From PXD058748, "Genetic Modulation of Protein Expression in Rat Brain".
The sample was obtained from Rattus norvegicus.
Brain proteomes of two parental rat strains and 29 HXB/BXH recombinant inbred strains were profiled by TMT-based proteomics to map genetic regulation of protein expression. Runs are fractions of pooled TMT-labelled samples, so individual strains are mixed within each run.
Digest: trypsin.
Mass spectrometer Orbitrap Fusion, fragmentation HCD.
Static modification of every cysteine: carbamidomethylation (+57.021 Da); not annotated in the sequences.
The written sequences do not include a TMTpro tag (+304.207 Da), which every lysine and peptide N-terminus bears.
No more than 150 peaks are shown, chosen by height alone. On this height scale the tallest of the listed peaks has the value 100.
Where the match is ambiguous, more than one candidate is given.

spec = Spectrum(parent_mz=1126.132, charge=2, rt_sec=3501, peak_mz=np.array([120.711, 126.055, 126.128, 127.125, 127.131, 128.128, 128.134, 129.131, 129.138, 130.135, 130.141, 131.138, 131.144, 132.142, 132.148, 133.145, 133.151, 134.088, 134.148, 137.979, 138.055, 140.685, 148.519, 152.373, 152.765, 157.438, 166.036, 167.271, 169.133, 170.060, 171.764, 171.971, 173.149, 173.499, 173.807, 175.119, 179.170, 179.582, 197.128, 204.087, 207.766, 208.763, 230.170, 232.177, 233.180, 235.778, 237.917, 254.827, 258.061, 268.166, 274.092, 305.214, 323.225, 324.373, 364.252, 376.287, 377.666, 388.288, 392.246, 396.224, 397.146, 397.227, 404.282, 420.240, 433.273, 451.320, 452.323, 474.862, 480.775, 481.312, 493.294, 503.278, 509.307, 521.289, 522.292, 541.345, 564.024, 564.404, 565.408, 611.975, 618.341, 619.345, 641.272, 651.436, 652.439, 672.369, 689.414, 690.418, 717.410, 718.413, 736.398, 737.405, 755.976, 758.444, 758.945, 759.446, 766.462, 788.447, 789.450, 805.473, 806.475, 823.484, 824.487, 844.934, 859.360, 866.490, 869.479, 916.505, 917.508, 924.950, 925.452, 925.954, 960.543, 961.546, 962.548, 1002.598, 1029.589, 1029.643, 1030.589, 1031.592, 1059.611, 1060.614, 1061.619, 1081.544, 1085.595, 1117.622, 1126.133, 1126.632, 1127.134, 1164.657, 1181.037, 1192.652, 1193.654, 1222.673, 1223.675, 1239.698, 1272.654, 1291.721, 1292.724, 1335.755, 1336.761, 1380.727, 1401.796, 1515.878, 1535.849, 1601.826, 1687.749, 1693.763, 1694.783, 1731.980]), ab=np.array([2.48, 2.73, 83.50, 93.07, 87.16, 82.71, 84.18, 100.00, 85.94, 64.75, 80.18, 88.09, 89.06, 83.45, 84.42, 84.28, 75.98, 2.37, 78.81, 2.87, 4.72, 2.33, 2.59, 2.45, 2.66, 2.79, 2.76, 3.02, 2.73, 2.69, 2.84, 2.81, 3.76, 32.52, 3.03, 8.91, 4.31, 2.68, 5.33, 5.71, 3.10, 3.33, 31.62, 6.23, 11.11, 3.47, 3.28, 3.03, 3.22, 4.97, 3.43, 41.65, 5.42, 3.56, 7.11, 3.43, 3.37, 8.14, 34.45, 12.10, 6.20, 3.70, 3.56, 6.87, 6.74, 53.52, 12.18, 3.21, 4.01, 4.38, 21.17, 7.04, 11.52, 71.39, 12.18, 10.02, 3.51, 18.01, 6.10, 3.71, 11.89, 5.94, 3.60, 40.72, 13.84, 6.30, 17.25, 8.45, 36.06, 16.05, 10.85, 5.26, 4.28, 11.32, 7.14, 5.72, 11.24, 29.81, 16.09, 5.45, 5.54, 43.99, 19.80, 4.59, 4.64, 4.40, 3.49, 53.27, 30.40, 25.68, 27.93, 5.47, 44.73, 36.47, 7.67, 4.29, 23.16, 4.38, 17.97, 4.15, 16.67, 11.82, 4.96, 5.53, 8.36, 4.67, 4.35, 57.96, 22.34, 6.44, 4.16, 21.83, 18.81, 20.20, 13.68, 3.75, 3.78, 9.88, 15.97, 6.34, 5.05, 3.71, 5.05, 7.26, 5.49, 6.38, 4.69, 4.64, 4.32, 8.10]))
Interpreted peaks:
m/z 451.320: y1
m/z 564.404: y2
m/z 651.436: y3
m/z 766.462: y4
m/z 823.484: y5
m/z 960.543: y6
m/z 1059.611: y7
m/z 1222.673: y8
m/z 1335.755: y9
m/z 392.246: b1
m/z 521.289: b2
m/z 618.341: b3
m/z 717.410: b4
m/z 788.447: b5
m/z 916.505: b6
m/z 1029.589: b7
m/z 1192.652: b8
m/z 1291.721: b9
m/z 805.473: y5-H2O
m/z 503.278: b2-H2O
m/z 364.252: a1
m/z 493.294: a2
m/z 689.414: a4
m/z 1164.657: a8
m/z 1117.622: parent-NH3++
m/z 1126.133: parent++
m/z 169.133: PV-CO internal
m/z 197.128: PV internal
m/z 268.166: PVA internal
m/z 396.224: PVAQ internal
m/z 397.146: HGDS internal
m/z 509.307: PVAQI internal
m/z 672.369: PVAQIY internal
m/z 305.214: cleaved tag
m/z 126.128: reporter
m/z 127.125: reporter
m/z 127.131: reporter
m/z 128.128: reporter
m/z 128.134: reporter
m/z 129.131: reporter
m/z 129.138: reporter
m/z 130.135: reporter
m/z 130.141: reporter
m/z 131.138: reporter
m/z 131.144: reporter
m/z 132.142: reporter
m/z 132.148: reporter
m/z 133.145: reporter
m/z 133.151: reporter
m/z 134.148: reporter
m/z 397.227: PVAQ internal isotope
m/z 452.323: y1 isotope
m/z 522.292: b2 isotope
m/z 565.408: y2 isotope
m/z 619.345: b3 isotope
m/z 652.439: y3 isotope
m/z 690.418: a4 isotope
m/z 718.413: b4 isotope
m/z 789.450: b5 isotope
m/z 806.475: y5-H2O isotope
m/z 824.487: y5 isotope
m/z 917.508: b6 isotope
m/z 961.546: y6 isotope
m/z 962.548: y6 2nd isotope
m/z 1030.589: b7 isotope
m/z 1031.592: b7 2nd isotope
m/z 1060.614: y7 isotope
m/z 1061.619: y7 2nd isotope
m/z 1193.654: b8 isotope
m/z 1223.675: y8 isotope
m/z 1336.761: y9 isotope
Best hit: SEPVAQIYVHGDSLK
ID confidence: 0.99
Theoretical neutral mass: 2250.2505 Da | Explained intensity: 81% | Protein: Long-chain-fatty-acid--CoA ligase 6 (Acsl6, P33124) | Species: Rattus norvegicus | Residues whose order the peaks leave open: none